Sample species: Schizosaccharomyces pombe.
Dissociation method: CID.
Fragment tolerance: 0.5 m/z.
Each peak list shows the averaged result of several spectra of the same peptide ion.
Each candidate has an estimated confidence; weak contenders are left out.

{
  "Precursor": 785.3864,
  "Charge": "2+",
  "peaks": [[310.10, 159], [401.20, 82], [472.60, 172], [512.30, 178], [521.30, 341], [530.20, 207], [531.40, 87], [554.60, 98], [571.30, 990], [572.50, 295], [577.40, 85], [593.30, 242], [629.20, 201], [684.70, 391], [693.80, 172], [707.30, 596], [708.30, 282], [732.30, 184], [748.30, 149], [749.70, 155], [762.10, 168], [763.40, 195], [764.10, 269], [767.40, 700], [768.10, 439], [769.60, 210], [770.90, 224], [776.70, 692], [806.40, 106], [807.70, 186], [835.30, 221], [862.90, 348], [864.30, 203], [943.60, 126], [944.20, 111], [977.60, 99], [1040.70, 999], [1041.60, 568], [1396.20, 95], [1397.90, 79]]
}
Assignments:
mz,ion
593.30,y5
707.30,y6 +N
806.40,y7 +V
943.60,y8 +H
1040.70,y9 +P
571.30,y10^2 +T
693.80,y12^2 +ED
530.20,b5
401.20,a4
776.70,parent-H2O^2
708.30,y6 M+1
1041.60,y9 M+1
Candidate peptides:
#1 ALEDTPHVNGPTYR (0.99)
Formula: C68H104N20O23
Matched intensity: 46%
Cleavages seen: 7 of 13
Organism: Schizosaccharomyces pombe